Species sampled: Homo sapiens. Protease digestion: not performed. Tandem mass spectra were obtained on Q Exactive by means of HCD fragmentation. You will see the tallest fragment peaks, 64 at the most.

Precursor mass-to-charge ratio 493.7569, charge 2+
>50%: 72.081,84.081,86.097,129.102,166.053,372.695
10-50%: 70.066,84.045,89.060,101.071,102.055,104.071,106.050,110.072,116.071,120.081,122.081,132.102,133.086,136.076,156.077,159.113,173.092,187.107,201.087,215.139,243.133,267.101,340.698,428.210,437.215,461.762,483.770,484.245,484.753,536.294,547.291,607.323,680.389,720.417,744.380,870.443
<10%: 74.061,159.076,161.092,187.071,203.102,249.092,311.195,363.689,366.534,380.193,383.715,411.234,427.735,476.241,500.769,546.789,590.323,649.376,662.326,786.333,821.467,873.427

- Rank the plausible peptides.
  LEHRIATM(+15.99) (99%)

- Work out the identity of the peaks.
  86.097 immonium L/I | 372.695 y6++ | 166.053 y1 | 110.072 immonium H | 744.380 y6 | 173.092 AT internal | 215.139 a2 | 102.055 immonium E | 267.101 y2 | 484.753 precursor-H2O++ | 461.762 precursor-CH4SO++ | 720.417 b6 | 243.133 b2 | 84.045 immonium E-H2O | 437.215 y7++ | 428.210 y7-H2O++ | 607.323 y5 | 340.698 y6-CH4SO++ | 536.294 b4 | 74.061 immonium T | 873.427 y7 | 821.467 b7 | 411.234 b7++ | 363.689 y6-H2O++ | 249.092 y2-H2O | 203.102 y2-CH4SO | 380.193 b3 | 649.376 b5

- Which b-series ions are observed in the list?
  b2, b3, b4, b5, b6 and b7.

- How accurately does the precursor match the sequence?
  m/z calculated: 493.7580. Resulting error: -2.3 ppm.